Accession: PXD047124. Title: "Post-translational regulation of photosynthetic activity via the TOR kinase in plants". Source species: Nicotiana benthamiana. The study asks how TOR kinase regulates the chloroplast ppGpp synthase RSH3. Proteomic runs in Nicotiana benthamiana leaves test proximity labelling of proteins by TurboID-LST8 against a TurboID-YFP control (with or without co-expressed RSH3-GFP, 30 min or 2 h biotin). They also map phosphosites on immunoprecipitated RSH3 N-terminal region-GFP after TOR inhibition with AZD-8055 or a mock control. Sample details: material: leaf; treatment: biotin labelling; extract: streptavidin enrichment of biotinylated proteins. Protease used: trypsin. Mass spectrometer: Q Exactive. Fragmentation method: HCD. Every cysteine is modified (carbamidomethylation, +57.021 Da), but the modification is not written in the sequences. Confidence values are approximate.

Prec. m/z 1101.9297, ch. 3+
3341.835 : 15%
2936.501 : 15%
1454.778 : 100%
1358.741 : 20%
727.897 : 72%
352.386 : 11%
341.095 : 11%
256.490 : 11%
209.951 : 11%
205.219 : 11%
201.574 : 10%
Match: STFVSSLLPLLAEYSLQPPVTDAQSIVSNVK
Confidence: 0.60
Measured neutral mass: 3302.767 Da
Ion assignments: y14 1454.778, y14++ 727.897, b13 1358.741